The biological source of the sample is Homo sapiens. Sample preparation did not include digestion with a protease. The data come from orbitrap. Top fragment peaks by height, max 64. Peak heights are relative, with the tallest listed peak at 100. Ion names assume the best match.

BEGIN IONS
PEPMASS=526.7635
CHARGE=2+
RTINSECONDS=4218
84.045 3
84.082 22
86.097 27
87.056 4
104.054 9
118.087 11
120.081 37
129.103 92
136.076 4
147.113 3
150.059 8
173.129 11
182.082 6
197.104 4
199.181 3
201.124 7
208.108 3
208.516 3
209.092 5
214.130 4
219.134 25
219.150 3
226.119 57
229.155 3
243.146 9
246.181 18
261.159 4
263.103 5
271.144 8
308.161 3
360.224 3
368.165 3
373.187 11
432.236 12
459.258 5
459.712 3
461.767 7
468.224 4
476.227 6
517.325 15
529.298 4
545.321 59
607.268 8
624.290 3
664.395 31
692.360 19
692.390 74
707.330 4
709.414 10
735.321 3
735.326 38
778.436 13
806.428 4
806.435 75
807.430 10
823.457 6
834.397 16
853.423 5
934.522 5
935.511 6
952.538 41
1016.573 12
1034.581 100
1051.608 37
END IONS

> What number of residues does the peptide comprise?
Length: 9 residues.

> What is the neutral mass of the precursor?
M = (m/z − 1.00728) × 2 = 1051.512 Da.

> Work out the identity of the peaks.
y1+ +V = 118.09; y2+ +T = 219.13; b2+ +GR = 214.13; b4+ +FD = 476.23; b5+ +M = 607.27; b6+ +Q = 735.33; b6++ = 368.17; b7+ +V = 834.40; b8++ +T = 468.22; y2-H2O+ = 201.12; b2-NH3+ = 197.10; b8-NH3++ = 459.71; a6+ = 707.33; immonium Q-NH3 = 84.05; immonium M = 104.05; immonium F = 120.08

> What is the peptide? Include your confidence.
GRFDMQVTV
Probability correct: 0.99
Alternatives: none
Apparently also in the isolation window: GRAFLFNKV (2+, m/z 526.31): y2+ = 246.18; y3+ = 360.22; b4+ = 432.24; b5+ = 545.32; b6+ = 692.39; b7+ = 806.44; b8+ = 934.52